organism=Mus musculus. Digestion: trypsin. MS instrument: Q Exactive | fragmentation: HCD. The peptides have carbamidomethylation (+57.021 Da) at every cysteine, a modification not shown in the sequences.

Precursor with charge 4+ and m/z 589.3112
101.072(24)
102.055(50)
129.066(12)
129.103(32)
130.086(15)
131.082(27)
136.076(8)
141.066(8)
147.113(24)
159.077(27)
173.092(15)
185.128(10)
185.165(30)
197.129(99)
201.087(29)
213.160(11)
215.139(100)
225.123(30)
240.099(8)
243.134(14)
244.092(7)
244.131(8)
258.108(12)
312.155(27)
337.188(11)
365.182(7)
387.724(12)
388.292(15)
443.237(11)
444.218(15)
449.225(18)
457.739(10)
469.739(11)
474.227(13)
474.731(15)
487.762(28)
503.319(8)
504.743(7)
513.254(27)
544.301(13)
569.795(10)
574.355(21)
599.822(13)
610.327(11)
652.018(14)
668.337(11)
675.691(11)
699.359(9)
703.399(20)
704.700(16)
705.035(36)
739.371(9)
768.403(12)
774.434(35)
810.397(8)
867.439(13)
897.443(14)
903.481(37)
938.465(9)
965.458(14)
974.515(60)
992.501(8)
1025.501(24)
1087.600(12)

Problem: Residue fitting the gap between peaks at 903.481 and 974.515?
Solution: The separation is 71.034, consistent with alanine (A) at residue mass 71.037.

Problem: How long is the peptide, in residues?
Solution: Peptide length = 21 residues.

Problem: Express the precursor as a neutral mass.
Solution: Evaluating 4 × (m/z − 1.00728) gives 2353.216 Da.

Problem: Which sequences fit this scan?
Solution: ELSAERPLNEQIAEAEADKIK (0.98)

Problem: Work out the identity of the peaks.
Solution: 215.139 -> a2, 974.515 -> y9, 102.055 -> a1, 903.481 -> y8, 705.035 -> y19+++ M+1, 774.434 -> y7, 129.103 -> y1-H2O, 225.123 -> b2-H2O, 201.087 -> internal-AE, 487.762 -> y9++, 159.077 -> internal-SA, 312.155 -> b3-H2O, 131.082 -> internal-SA-CO, 147.113 -> y1, 101.072 -> Q immonium, 574.355 -> y5, 703.399 -> y6, 704.700 -> y19+++, 173.092 -> internal-AE-CO, 444.218 -> internal-SAER, 130.086 -> y1-NH3, 388.292 -> y3, 243.134 -> b2, 652.018 -> y17+++, 599.822 -> y11-NH3++, 544.301 -> y10++, 1087.600 -> y10, 387.724 -> y7++, 258.108 -> internal-EQ, 668.337 -> b6-H2O, 675.691 -> y18+++, 443.237 -> y8-H2O++, 185.128 -> internal-IA, 141.066 -> internal-SA-H2O, 503.319 -> y4, 240.099 -> internal-EQ-H2O, 244.131 -> internal-DK, 244.092 -> internal-NE

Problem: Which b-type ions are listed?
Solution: b2.

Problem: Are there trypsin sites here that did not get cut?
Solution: The missed-cleavage count is 1, with no cut after K19.